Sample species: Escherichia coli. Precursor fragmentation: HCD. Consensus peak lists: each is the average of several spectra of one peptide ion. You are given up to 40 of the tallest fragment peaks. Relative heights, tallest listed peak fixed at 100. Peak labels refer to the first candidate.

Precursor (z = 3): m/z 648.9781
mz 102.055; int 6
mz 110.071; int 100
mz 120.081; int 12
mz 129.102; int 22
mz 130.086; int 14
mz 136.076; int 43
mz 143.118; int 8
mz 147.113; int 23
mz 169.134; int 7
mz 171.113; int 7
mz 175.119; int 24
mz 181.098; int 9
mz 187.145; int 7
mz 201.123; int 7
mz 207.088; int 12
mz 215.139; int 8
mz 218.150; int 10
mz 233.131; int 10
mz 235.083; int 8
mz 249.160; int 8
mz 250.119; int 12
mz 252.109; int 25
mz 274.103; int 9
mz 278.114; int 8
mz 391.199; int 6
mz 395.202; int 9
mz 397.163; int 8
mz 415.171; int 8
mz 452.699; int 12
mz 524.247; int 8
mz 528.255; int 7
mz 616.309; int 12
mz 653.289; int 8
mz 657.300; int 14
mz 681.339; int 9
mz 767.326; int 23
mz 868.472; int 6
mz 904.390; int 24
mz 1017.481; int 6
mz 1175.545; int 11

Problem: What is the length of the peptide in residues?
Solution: Residues: 16.

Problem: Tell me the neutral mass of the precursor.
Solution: In daltons, 1943.912, from (m/z − 1.00728) × 3.

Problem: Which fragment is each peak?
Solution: 102.055 is imm(E), 110.071 is imm(H), 136.076 is imm(Y), 175.119 is y1, 201.123 is int IS, 235.083 is b2-NH3, 250.119 is int NY-CO, 252.109 is b2, 278.114 is int NY, 391.199 is int NYL, 395.202 is y3, 397.163 is b3-H2O, 415.171 is b3, 452.699 is y7++, 524.247 is y4, 528.255 is b4, 653.289 is y5, 657.300 is b5, 767.326 is y6, 904.390 is y7, 1017.481 is y8, 1175.545 is y10

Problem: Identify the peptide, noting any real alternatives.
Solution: HNYLEISAIHNEEGYR
Confidence: 99%